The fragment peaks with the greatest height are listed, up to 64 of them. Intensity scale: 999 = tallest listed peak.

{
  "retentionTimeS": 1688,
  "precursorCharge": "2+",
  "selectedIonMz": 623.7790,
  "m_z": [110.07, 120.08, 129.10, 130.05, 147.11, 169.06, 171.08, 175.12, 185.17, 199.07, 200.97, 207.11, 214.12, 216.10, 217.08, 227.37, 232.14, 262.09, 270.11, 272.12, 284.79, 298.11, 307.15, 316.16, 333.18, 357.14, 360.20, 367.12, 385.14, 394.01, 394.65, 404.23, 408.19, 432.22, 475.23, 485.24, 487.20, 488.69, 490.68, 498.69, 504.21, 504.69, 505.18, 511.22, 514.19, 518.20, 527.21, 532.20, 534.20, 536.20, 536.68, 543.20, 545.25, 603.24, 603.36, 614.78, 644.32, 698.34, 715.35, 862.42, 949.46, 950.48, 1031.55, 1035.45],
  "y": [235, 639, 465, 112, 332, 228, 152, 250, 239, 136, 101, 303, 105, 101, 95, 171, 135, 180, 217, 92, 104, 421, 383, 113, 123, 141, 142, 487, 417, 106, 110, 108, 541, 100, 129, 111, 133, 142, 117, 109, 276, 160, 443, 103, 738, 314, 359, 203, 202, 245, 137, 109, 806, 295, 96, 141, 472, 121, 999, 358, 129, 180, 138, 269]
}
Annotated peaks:
* 147.11 = y1
* 307.15 = y2
* 408.19 = y3
* 545.25 = y4
* 644.32 = y5
* 715.35 = y6
* 862.42 = y7
* 949.46 = y8
* 475.23 = y8²⁺
* 169.06 = b2
* 298.11 = b3
* 385.14 = b4
* 532.20 = b5
* 603.24 = b6
* 129.10 = y1-H2O
* 367.12 = b4-H2O
* 514.19 = b5-H2O
* 270.11 = a3
* 504.21 = a5
* 614.78 = p-H2O²⁺
* 199.07 = int ES-H2O
* 217.08 = int ES
* 262.09 = int TC[+57.0215]
* 110.07 = Imm-H
* 120.08 = Imm-F
Candidate peptides:
#1 [-17.0265]-QGESFAVHTC[+57.0215]K - 99%
Molecular formula: C53H79N15O18S | Calculated monoisotopic mass: 1245.5448 Da | Bonds covered: 9 of 10 | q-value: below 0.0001 | From protein: WD repeat-containing protein 20 (WDR20, Q8TBZ3) | Taxon: Homo sapiens | Residues the ladder does not order: Q1-G2

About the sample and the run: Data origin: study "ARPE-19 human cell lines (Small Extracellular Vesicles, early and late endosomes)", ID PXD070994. The sample derives from Homo sapiens. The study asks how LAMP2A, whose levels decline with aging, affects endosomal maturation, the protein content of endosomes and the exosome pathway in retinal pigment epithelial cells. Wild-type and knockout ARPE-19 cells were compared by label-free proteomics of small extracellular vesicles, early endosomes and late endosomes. Proteins were subjected to digestion with trypsin. Note that the instrument was Q Exactive HF.